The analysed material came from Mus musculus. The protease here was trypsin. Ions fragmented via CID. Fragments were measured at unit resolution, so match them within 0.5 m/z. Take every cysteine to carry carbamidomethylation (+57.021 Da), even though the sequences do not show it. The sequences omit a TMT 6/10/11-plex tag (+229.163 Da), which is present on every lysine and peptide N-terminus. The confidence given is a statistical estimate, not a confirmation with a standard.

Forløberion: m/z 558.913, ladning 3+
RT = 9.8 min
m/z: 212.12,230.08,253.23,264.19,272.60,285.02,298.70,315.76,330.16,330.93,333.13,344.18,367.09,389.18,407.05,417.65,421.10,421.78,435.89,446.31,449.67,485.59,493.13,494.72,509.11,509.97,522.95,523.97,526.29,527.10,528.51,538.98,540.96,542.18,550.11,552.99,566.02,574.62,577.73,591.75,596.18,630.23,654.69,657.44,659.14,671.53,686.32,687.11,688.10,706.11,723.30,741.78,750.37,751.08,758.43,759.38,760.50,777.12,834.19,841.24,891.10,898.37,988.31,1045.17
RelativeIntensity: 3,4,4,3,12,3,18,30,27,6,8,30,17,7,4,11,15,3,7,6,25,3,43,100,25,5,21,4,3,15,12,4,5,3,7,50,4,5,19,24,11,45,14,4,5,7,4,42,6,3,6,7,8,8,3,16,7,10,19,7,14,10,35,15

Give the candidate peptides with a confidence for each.
HCCPGGFHCSAR 99%

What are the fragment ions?
* 264.19 = b2++
* 315.76 = y5++
* 330.16 = y9+++
* 333.13 = y3+
* 344.18 = b3++
* 367.09 = b1+
* 389.18 = y6++
* 417.65 = y7++
* 421.10 = b5++
* 449.67 = b6++
* 485.59 = y9-H2O++
* 493.13 = y4+
* 494.72 = y9++
* 509.11 = b2-H2O+
* 509.97 = b2-H2O+ 13C
* 522.95 = b7++
* 527.10 = b2+
* 552.99 = parent-H2O+++
* 574.62 = y10++
* 591.75 = b8++
* 630.23 = y5+
* 654.69 = y11++
* 659.14 = a3+
* 687.11 = b3+
* 688.10 = b3+ 13C
* 777.12 = y6+
* 834.19 = y7+
* 841.24 = b5+
* 891.10 = y8+
* 898.37 = b6+
* 988.31 = y9+
* 1045.17 = b7+

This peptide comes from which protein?
Progranulin (Grn, P28798), residues 553 to 564.